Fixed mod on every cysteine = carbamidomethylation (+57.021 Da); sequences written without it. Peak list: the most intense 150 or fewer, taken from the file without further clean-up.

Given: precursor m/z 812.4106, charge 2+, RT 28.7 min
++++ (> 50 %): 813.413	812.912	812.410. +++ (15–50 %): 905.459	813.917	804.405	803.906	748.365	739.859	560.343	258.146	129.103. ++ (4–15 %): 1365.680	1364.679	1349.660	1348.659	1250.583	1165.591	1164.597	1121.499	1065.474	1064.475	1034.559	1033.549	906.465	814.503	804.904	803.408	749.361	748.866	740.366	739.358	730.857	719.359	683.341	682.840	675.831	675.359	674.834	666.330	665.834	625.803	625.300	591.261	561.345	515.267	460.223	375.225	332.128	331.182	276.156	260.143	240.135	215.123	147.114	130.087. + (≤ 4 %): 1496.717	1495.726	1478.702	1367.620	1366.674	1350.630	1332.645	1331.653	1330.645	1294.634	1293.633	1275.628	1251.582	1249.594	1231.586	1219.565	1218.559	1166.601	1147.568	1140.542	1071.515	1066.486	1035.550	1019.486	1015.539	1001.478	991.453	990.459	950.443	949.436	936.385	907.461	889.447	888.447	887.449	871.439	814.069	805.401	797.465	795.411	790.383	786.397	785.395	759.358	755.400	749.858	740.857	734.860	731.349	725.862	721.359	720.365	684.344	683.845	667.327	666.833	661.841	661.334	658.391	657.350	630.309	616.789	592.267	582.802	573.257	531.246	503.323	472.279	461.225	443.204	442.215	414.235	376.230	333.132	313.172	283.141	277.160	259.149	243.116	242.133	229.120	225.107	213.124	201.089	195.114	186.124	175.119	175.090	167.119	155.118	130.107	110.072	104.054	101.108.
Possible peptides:
#1 KMAEMKTEDGKVEK (firm)
Cleavages seen: 12 of 13
Protein: Vacuolar protein sorting-associated protein 26A (VPS26A, O75436)
Species: Homo sapiens
Measured neutral mass: 1622.807 Da
Order not fixed by the main ion series: T7-E8
Identified fragments:
812.912	p++ isotope
812.410	p++
813.413	p++ 2nd isotope
129.103	y1-H2O
813.917	p++ 3rd isotope
803.906	p-NH3++
560.343	y5
804.405	p-NH3++ isotope
905.459	y8
739.859	y13-NH3++
748.365	y13++
258.146	y2-H2O
748.866	y13++ isotope
276.156	y2
739.358	b13++
803.408	p-H2O++
375.225	y3
1033.549	y9
147.114	y1
674.834	b12++
906.465	y8 isotope
682.840	y12++
749.361	y13++ 2nd isotope
332.128	int MAE
675.359	y6
1065.474	b9 isotope
1064.475	b9
683.341	y12++ isotope
1164.597	y10
804.904	p-NH3++ 2nd isotope
666.330	b12-NH3++
260.143	b2
719.359	b6
1364.679	y12
1034.559	y9 isotope
1349.660	b12 isotope
591.261	b5
460.223	b4
1165.591	y10 isotope
740.366	y13-NH3++ isotope
561.345	y5 isotope
130.087	y1-NH3
1365.680	y12 isotope
331.182	b3
625.803	b11++ isotope
1348.659	b12
625.300	b11++
665.834	b12-H2O++
1121.499	b10
720.365	b6 isotope
887.449	y8-H2O
1249.594	b11
683.845	y12++ 2nd isotope
1331.653	b12-NH3
1294.634	y11 isotope
101.108	a1
1066.486	b9 2nd isotope
592.267	b5 isotope
1330.645	b12-H2O
1293.633	y11
1478.702	y13-NH3
1495.726	y13
805.401	p-NH3++ 3rd isotope
186.124	int GK
666.833	b12-NH3++ isotope
684.344	y12++ 3rd isotope
582.802	y10++
1496.717	y13 isotope
376.230	y3 isotope
616.789	b11-NH3++
104.054	immonium M
1147.568	y10-NH3
1166.601	y10 2nd isotope
130.107	y1-H2O isotope
201.089	int AE
749.858	y13++ 3rd isotope
907.461	y8 2nd isotope
786.397	y7-H2O
442.215	b4-H2O
277.160	y2 isotope
229.120	int VE
443.204	b4-NH3
573.257	b5-H2O
259.149	y2-H2O isotope
889.447	y8-H2O 2nd isotope
888.447	y8-H2O isotope
503.323	y4
333.132	int MAE isotope
1366.674	y12 2nd isotope
243.116	b2-NH3
461.225	b4 isotope
1332.645	b12-NH3 isotope
313.172	b3-H2O
1015.539	y9-H2O
657.350	y6-H2O
242.133	b2-H2O
1231.586	b11-H2O
1275.628	y11-H2O
414.235	int GKVE

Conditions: Sample species: Homo sapiens. Protein cleavage by trypsin. Ions fragmented via HCD.